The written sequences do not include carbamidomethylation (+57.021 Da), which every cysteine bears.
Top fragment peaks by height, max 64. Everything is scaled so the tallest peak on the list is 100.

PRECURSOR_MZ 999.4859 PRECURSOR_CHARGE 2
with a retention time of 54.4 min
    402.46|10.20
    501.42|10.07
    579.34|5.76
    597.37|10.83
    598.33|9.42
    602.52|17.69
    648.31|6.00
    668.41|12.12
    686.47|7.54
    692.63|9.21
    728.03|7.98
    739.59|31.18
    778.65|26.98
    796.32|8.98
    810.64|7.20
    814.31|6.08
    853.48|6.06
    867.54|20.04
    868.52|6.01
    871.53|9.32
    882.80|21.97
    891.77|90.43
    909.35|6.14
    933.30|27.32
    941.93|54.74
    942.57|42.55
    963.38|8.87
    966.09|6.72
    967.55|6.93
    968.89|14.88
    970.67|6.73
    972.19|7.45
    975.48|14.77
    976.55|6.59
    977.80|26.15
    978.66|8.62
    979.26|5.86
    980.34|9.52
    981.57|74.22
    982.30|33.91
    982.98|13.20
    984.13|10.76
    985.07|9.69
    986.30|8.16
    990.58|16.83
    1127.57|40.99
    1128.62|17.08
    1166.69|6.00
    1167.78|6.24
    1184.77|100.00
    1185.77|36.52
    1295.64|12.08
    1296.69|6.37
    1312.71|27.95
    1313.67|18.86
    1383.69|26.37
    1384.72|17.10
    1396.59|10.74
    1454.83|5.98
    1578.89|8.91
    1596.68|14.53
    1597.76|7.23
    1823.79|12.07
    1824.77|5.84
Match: DTPETAAQGPYGAHTVQVR
Reliability: 0.99
Next best: none
Mods: none | Elemental formula: C85H132N26O30
Peak annotations: 1184.77 y11, 891.77 y17++, 941.93 y18++, 1127.57 y10, 1185.77 y11 isotope, 739.59 y6, 1312.71 y12, 778.65 y15++, 1383.69 y13, 867.54 y8, 1313.67 y12 isotope, 602.52 y5, 1384.72 y13 isotope, 1128.62 y10 isotope, 990.58 precursor-H2O++, 1596.68 b16, 668.41 b7-H2O, 1295.64 y12-NH3, 1823.79 b18, 597.37 b6-H2O, 1396.59 b14, 402.46 y3, 501.42 y4, 871.53 b9, 692.63 y13++, 796.32 b8-H2O, 1578.89 b16-H2O, 728.03 y14++, 686.47 b7, 1597.76 b16 isotope, 810.64 y7, 1296.69 y12-NH3 isotope, 1167.78 y11-NH3, 814.31 b8, 853.48 b9-H2O, 868.52 y8 isotope, 1166.69 y11-H2O, 1454.83 y14, 1824.77 b18 isotope

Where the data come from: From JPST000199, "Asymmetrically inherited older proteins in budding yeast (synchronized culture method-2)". Material from Saccharomyces cerevisiae was analysed. Sample conditions: run type: fraction series; material: mother cells; time: one synchronized cell cycle from virgin G1 cells; fraction: 8. The digest was prepared with trypsin. Measured on LTQ Orbitrap. Fragment m/z values are accurate only to about 0.5.